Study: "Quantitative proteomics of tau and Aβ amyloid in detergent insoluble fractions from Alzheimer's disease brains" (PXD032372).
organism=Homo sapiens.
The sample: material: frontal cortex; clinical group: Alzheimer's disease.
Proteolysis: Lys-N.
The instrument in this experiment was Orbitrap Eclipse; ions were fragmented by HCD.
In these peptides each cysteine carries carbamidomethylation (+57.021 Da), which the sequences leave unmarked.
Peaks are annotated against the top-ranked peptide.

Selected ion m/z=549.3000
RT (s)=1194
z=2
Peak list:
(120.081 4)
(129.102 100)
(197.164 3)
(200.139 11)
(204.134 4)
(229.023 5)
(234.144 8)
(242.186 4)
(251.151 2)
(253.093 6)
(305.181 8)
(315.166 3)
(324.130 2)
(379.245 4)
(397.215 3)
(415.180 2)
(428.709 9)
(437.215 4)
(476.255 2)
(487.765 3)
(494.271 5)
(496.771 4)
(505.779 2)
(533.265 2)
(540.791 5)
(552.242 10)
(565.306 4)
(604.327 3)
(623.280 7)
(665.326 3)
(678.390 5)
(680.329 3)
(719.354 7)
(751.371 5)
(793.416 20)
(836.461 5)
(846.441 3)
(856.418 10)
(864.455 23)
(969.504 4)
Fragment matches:
* 200.139 = internal-AK
* 234.144 = y2
* 242.186 = b2
* 251.151 = internal-LH
* 253.093 = internal-HD
* 305.181 = y3
* 315.166 = internal-DAK
* 324.130 = internal-HDA
* 379.245 = b3
* 397.215 = b7++
* 415.180 = internal-DALD
* 428.709 = y8++
* 437.215 = internal-LHDA
* 476.255 = b4-H2O
* 487.765 = b9-H2O++
* 494.271 = b4
* 496.771 = b9++
* 540.791 = precursor-NH3++
* 565.306 = b5
* 604.327 = y6
* 678.390 = b6
* 719.354 = y7
* 793.416 = b7
* 836.461 = a8
* 846.441 = b8-H2O
* 856.418 = y8
* 864.455 = b8
* 969.504 = y9
Ranked matches: {"KLHDALDAKS": "99%"}
PTMs: none; Taxon: Homo sapiens; Observed mass: 1096.585 Da